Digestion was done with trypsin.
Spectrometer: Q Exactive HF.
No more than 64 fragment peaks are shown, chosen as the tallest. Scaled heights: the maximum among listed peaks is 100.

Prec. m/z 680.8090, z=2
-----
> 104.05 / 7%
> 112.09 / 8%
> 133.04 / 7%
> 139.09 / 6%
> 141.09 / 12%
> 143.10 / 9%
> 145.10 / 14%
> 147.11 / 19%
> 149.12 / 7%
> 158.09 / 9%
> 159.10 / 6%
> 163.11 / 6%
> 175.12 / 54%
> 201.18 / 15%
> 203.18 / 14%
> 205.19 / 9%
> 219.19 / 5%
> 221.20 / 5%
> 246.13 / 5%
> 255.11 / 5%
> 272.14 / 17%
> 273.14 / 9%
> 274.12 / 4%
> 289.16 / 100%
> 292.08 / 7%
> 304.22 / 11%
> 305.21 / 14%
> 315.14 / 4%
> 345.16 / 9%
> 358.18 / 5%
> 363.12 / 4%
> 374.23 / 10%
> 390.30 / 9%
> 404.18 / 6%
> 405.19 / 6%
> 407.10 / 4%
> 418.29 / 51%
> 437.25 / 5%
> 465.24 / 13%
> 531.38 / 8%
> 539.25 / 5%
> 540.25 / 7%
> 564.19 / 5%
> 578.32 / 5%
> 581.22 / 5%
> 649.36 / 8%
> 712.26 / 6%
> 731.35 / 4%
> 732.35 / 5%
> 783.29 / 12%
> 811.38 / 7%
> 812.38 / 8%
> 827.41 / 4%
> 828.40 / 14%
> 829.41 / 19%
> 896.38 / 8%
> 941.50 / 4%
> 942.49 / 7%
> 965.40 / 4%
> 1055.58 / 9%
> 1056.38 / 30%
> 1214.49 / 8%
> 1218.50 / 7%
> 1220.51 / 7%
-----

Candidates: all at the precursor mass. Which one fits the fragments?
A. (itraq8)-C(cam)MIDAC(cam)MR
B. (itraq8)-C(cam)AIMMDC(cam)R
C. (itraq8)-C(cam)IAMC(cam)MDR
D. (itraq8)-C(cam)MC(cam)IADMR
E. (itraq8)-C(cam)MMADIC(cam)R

Which one? C, (itraq8)-C(cam)IAMC(cam)MDR.

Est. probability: 99%
Assignments:
m/z 104.05: M immonium
m/z 112.09: R-NH3 immonium
m/z 133.04: C(cam) immonium
m/z 158.09: y1-NH3
m/z 175.12: y1
m/z 272.14: y2-H2O
m/z 363.12: internal-AMC(cam)
m/z 407.10: internal-C(cam)MD
m/z 437.25: a1
m/z 465.24: b1
m/z 564.19: y4-NH3
m/z 578.32: b2
m/z 581.22: y4
m/z 649.36: b3
m/z 712.26: y5
m/z 783.29: y6
m/z 896.38: y7